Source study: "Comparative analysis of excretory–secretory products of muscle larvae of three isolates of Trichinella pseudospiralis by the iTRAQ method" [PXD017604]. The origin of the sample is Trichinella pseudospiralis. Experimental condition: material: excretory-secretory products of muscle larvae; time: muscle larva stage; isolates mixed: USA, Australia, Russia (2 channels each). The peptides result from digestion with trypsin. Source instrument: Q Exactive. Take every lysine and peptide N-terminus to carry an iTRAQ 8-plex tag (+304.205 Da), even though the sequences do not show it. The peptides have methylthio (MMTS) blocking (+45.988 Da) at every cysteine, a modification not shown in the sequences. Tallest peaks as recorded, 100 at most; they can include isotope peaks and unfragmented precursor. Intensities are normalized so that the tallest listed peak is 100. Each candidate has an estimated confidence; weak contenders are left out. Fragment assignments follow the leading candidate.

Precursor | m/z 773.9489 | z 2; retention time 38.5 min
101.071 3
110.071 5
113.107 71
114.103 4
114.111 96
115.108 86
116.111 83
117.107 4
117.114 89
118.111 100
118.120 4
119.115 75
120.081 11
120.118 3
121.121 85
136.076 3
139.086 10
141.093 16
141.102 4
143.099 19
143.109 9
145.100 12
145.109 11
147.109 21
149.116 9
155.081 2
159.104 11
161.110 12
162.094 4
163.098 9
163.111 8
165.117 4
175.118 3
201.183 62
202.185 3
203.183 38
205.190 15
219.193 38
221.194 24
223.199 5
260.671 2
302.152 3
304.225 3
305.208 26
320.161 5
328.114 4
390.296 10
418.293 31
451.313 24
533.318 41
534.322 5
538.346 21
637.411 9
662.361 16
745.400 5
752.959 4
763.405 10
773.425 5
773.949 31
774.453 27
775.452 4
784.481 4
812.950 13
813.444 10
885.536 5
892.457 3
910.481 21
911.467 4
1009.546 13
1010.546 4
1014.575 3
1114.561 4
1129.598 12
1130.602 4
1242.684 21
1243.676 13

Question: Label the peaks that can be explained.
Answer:
mz,ion
113.107,reporter
114.103,reporter
114.111,reporter
115.108,reporter
116.111,reporter
117.107,reporter
117.114,reporter
118.111,reporter
118.120,reporter
119.115,reporter
120.118,reporter
121.121,reporter
305.208,whole tag
390.296,a1
418.293,b1
451.313,y1
533.318,b2
534.322,b2 iso1
538.346,y2
637.411,y3
662.361,b3
745.400,b4-H2O
763.405,b4
773.949,precursor²⁺
774.453,precursor²⁺ iso1
784.481,y4
885.536,y5
892.457,b5-H2O
910.481,b5
1009.546,b6
1010.546,b6 iso1
1014.575,y6
1129.598,y7
1130.602,y7 iso1

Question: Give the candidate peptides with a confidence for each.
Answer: IDETFVSK (0.99)

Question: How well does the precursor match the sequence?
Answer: The mass error is -2.0 ppm, as the calculated m/z is 773.9505.

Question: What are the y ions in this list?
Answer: y1, y2, y3, y4, y5, y6 and y7.

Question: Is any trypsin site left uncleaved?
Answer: No missed sites.

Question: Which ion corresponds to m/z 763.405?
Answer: What appears at m/z 763.405 is b4, namely the first 4 residues (IDET), charge 1+.